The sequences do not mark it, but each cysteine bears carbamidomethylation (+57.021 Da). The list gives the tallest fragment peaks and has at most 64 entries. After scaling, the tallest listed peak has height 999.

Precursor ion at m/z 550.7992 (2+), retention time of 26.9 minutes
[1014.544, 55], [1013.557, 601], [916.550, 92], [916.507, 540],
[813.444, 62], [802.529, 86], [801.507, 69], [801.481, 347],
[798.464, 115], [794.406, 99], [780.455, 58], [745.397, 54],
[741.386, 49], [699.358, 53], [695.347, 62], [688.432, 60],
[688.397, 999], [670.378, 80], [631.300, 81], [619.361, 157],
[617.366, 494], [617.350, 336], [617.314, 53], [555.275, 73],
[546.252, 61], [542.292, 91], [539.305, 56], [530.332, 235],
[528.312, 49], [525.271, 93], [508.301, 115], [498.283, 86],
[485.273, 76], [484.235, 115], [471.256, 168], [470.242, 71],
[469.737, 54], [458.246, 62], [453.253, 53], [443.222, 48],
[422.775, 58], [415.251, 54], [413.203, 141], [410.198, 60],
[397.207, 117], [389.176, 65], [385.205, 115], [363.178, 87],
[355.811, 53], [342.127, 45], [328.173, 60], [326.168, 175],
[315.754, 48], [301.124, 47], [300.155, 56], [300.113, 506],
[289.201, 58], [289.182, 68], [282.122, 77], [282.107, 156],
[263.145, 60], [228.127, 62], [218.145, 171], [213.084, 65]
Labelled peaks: 289.182 -> y3+ +AAK | 530.332 -> y6+ +AVA | 617.366 -> y7+ +S | 688.397 -> y8+ +A | 801.481 -> y9+ +I | 916.507 -> y10+ +D | 1013.557 -> y11+ +P | 300.113 -> b3+ +SPD | 413.203 -> b4+ +I | 484.235 -> b5+ +A | 741.386 -> b8+ +SAV | 670.378 -> y8-H2O+ | 498.283 -> y11-H2O++ | 282.107 -> b3-H2O+ | 794.406 -> b9-H2O+ | 385.205 -> a4+ | 542.292 -> p-NH3++ | 300.155 -> int DIA | 326.168 -> int PDI | 397.207 -> int PDIA | 555.275 -> int PDIASA
Rank 1: SPDIASAVAAAK (very high)
Elemental formula: C47H81N13O17 | Theoretical neutral mass: 1099.5873 Da | Intensity explained: 60% | Backbone bonds with an ion: 8 of 11 | Protein: Type-4 uracil-DNA glycosylase (CCNA_01394, A0A0H3C7U1) | Location: 64-75 | Taxon: Caulobacter vibrioides | Neutral mass: 1099.584 Da | Residues the ladder does not order: A7-V8, A10-K12

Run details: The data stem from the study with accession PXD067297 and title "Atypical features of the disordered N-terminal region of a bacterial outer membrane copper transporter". The sample material stems from Caulobacter vibrioides NA1000. Conditions of this sample: strain: NA1000; medium: PYE. Proteolytic enzyme: trypsin. What were the spectra measured on? timsTOF Pro.